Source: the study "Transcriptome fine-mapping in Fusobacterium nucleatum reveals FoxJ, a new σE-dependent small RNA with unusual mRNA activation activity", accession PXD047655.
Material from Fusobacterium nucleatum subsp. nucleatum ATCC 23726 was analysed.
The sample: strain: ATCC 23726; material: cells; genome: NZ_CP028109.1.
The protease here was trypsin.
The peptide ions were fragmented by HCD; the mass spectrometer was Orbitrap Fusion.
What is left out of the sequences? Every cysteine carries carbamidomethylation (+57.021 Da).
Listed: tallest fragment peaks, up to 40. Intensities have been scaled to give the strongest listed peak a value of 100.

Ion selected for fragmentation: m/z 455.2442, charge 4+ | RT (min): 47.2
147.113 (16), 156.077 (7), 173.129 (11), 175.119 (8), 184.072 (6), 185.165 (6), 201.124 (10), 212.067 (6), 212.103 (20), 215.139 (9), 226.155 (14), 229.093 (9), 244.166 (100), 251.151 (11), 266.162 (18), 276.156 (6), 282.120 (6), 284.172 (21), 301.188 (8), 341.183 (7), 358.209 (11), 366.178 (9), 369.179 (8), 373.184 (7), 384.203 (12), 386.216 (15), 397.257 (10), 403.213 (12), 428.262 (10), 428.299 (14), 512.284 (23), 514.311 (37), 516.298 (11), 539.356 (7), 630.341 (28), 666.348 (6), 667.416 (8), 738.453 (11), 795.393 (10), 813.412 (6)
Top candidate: NNIHKVEVAN(+0.98)SVDLHK (confidence 85%)
Mods: deamidation on N10
Matched intensity: 23%
Bonds covered: 6 of 15
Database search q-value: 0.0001
Observed mass: 1816.948 Da
Labelled peaks: 147.113 is y1 | 212.067 is b2-NH3 | 229.093 is b2 | 266.162 is y2-H2O | 284.172 is y2 | 341.183 is y6-NH3++ | 366.178 is internal DLH | 397.257 is y3 | 512.284 is y4 | 813.412 is y7